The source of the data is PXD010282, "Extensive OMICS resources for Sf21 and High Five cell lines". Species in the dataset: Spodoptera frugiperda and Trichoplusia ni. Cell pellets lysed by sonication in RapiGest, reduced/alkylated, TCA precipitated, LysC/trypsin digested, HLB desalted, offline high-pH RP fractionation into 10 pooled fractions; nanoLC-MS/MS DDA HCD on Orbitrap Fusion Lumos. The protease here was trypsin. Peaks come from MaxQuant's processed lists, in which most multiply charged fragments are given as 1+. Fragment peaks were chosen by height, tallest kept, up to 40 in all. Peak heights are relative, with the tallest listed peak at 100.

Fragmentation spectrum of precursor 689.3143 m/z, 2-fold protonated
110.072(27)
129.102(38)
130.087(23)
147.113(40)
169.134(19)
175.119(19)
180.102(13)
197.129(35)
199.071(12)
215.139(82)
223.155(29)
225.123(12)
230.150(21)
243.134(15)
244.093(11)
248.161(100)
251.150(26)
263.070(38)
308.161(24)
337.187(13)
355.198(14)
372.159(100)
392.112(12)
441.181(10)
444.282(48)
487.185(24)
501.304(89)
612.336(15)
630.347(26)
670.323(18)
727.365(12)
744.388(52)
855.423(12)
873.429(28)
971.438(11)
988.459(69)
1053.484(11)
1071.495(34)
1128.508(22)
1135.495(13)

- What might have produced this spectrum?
  ELM(ox)DENEGPVTK
Probability correct: 0.99
Close rivals: none found

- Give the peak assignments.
  147.11 (y(1)) | 248.16 (y(2)) | 444.28 (y(4)) | 501.30 (y(5)) | 630.35 (y(6)) | 744.39 (y(7)) | 873.43 (y(8)) | 988.46 (y(9)) | 1135.50 (y(10)) | 243.13 (b(2)) | 129.10 (y(1)-H2O) | 130.09 (y(1)-NH3) | 230.15 (y(2)-H2O) | 612.34 (y(6)-H2O) | 727.37 (y(7)-NH3) | 855.42 (y(8)-H2O) | 971.44 (y(9)-NH3) | 1071.50 (y(10)-CH4SO) | 225.12 (b(2)-H2O) | 372.16 (b(3)-H2O) | 487.19 (b(4)-H2O) | 215.14 (a(2)) | 169.13 (int. PV-CO) | 197.13 (int. PV) | 244.09 (int. EN) | 263.07 (int. M(ox)D) | 355.20 (int. GPVT) | 392.11 (int. M(ox)DE)

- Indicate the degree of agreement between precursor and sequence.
  The calculated m/z equals 689.3138; accordingly, the error equals +0.8 ppm.

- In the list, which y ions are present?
  y1, y2, y4, y5, y6, y7, y8, y9 and y10.

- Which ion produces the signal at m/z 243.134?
  For m/z 243.134, the assignment is b(2): the first 2 residues (EL), charge 1+.